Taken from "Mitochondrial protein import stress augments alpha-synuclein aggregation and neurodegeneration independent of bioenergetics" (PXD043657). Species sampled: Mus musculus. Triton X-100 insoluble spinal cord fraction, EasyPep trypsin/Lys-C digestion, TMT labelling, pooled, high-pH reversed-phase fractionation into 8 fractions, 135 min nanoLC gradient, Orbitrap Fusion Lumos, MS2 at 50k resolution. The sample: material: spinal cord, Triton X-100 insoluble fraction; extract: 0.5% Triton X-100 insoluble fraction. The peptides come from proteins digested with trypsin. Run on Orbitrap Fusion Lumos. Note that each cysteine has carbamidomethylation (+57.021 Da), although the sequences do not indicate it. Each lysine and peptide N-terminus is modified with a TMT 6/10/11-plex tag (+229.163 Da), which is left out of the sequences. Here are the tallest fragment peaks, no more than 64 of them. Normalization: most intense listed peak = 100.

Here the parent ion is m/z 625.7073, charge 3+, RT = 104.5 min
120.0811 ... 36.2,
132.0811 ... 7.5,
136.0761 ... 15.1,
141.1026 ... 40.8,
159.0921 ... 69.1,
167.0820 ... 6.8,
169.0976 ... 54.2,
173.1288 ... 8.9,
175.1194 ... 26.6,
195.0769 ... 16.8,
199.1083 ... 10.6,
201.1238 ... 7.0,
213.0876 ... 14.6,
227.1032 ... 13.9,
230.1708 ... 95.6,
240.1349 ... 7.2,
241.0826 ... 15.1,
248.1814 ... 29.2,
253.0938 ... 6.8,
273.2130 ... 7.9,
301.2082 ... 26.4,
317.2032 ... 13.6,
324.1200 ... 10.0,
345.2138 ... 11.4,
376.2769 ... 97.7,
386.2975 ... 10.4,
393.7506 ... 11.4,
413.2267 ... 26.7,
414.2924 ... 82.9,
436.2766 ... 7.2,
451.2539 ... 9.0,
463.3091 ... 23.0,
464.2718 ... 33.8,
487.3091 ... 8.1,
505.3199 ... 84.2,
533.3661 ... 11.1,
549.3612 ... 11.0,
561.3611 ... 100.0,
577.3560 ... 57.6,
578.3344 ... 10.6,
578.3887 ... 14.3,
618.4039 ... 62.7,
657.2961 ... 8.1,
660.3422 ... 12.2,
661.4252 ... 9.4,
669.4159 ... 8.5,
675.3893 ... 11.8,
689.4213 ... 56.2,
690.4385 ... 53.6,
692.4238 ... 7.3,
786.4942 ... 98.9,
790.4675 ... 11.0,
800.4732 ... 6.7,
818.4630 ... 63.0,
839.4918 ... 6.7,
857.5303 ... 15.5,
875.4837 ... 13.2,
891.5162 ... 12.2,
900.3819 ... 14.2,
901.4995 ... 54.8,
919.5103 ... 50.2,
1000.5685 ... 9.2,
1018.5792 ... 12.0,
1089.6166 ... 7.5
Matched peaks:
376.28,y1 +K
505.32,y2 +E
618.40,y3 +I
786.49,y5 +PA
393.75,y5++
857.53,y6 +A
301.21,b1 +A
414.29,b2 +L
561.36,b3 +F
689.42,b4 +Q
818.46,b5 +E
919.51,b6 +T
1018.58,b7 +V
1089.62,b8 +A
487.31,y2-H2O
901.50,b6-H2O
1000.57,b7-H2O
273.21,a1
386.30,a2
533.37,a3
661.43,a4
790.47,a5
891.52,a6
141.10,internal AP-CO
169.10,internal AP
173.13,internal TV-CO
201.12,internal TV
240.13,internal APA
120.08,immonium F
230.17,intact tag
Peptide: ALFQETVAPAIEK
How sure: 99%
Other possibilities: -
Molecular formula: C81[13C]8H145N17[15N]2O24
Monoisotopic mass: 1874.0919 Da
Mass error: +4.4 ppm
Intensity explained: 66%
Bonds covered: 11 of 12
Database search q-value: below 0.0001
Precursor neutral mass: 1874.100 Da